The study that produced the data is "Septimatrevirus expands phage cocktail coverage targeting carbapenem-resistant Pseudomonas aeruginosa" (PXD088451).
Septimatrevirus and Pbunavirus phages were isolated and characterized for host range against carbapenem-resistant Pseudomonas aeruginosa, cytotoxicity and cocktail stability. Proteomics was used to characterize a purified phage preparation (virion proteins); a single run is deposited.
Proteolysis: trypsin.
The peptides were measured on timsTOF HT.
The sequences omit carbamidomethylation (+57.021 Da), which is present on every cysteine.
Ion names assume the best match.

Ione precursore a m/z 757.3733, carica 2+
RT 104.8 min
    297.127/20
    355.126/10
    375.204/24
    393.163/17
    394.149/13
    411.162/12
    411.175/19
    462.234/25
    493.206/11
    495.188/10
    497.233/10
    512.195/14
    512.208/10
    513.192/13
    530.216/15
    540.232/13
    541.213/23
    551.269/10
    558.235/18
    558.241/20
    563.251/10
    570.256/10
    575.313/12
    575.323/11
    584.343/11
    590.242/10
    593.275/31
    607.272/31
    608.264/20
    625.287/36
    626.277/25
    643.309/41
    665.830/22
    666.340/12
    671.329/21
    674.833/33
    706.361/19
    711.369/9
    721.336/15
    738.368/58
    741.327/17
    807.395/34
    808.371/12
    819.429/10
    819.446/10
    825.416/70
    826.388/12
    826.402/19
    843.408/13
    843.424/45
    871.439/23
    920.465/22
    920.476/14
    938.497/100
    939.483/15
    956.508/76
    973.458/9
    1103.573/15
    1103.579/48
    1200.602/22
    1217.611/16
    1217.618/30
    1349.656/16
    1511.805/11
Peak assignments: 297.13 -> y2; 355.13 -> b3-NH3; 375.20 -> int. LFN; 394.15 -> y3-NH3; 411.16 -> b4-H2O; 411.18 -> y3; 462.23 -> int. SLFN; 512.21 -> b5-H2O; 513.19 -> b5-NH3; 530.22 -> b5; 540.23 -> y4-H2O; 541.21 -> y4-NH3; 558.24 -> y4; 625.29 -> b6-H2O; 626.28 -> b6-NH3; 643.31 -> b6; 671.33 -> y5; 738.37 -> b7-H2O; 741.33 -> y6-NH3; 825.42 -> b8-H2O; 826.39 -> b8-NH3; 843.42 -> b8; 871.44 -> y7; 938.50 -> b9-H2O; 939.48 -> b9-NH3; 956.51 -> b9; 1103.57 -> b10; 1200.60 -> b11-NH3; 1217.62 -> b11
Candidate: QNEGTILSLFNMF - 99%
Modified residues: none; Calculated monoisotopic mass: 1512.7283 Da; Share of listed intensity explained: 58%; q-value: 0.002; Precursor neutral mass: 1512.732 Da; Cleavage: one end was not made by the enzyme; Residues whose order the peaks leave open: Q1-T5, L7-S8, M12-F13